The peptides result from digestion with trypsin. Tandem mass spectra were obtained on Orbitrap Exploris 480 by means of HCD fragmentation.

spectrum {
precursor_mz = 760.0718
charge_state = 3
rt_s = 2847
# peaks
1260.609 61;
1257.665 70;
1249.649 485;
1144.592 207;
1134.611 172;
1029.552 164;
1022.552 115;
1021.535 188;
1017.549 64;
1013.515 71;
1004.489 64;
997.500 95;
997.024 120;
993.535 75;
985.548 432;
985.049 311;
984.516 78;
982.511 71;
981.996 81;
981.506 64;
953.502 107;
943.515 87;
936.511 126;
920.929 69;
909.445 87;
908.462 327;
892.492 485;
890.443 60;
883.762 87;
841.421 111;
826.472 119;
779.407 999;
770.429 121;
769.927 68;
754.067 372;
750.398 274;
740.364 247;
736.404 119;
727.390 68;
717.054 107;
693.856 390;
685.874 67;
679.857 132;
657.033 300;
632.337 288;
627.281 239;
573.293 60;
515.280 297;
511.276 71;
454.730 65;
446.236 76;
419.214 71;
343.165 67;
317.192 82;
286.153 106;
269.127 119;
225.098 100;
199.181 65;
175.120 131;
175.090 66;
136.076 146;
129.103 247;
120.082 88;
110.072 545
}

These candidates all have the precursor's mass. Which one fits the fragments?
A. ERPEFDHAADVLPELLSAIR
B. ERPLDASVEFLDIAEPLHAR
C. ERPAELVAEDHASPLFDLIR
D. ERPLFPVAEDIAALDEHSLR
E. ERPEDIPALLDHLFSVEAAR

ERPEDIPALLDHLFSVEAAR, option E.

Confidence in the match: secure, 99%
Assignments: imm H = 110.072, imm F = 120.082, y1 = 175.120, b2-NH3 = 269.127, b2 = 286.153, y3 = 317.192, b7^2 = 419.214, y4 = 446.236, b8^2 = 454.730, b9^2 = 511.276, y9^2 = 515.280, b5 = 627.281, y6 = 632.337, y12^2 = 685.874, b12^2 = 693.856, y19^3 = 717.054, b6 = 740.364, b13^2 = 750.398, precursor-H2O^3 = 754.067, y14^2 = 769.927, y14^2+i = 770.429, y7 = 779.407, y15^2 = 826.472, b8-H2O = 890.443, y8 = 892.492, b8 = 908.462, b17^2 = 981.506, a9 = 993.535, y18^2 = 997.024, b9-NH3 = 1004.489, b9 = 1021.535, y9 = 1029.552, b10 = 1134.611, y10 = 1144.592, b11 = 1249.649, y11 = 1257.665